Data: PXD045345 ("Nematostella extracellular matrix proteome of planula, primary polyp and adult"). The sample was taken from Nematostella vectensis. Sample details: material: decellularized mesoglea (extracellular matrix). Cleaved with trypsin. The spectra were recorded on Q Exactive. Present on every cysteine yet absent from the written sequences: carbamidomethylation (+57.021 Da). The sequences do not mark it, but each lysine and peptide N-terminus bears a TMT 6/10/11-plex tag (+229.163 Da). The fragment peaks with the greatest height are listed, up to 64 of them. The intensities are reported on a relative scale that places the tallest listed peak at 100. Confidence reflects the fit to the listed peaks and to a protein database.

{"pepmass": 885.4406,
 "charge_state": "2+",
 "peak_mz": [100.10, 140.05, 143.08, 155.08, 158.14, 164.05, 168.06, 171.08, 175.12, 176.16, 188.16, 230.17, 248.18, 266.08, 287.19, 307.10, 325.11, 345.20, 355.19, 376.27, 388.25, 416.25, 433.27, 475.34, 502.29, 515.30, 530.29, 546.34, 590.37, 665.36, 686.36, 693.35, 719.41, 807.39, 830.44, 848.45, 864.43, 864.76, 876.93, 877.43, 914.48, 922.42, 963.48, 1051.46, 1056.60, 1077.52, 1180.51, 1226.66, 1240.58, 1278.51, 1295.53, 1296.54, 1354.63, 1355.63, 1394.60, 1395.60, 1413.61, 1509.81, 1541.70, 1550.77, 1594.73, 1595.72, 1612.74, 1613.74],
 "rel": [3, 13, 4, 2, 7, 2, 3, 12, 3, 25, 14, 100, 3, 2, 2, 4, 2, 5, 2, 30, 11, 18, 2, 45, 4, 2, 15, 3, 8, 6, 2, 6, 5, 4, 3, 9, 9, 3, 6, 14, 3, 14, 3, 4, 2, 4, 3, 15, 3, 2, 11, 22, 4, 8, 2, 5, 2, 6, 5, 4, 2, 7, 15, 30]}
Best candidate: WNYNDEEDVK
How sure: 0.99
PTMs: only the fixed ones | Formula: C73[13C]8H118N16[15N]2O26 | Monoisotopic mass: 1768.8674 Da | Organism: Nematostella vectensis | Order not fixed by the main ion series: none
Identified fragments: 230.17: cleaved tag, 376.27: y1, 388.25: a1, 416.25: b1, 475.34: y2, 502.29: a2, 530.29: b2, 590.37: y3, 665.36: a3, 693.35: b3, 719.41: y4, 807.39: b4, 830.44: y5-H2O, 848.45: y5, 876.93: prec-NH3^2+, 922.42: b5, 963.48: y6, 1051.46: b6, 1077.52: y7, 1180.51: b7, 1240.58: y8, 1278.51: b8-NH3, 1295.53: b8, 1354.63: y9, 1394.60: b9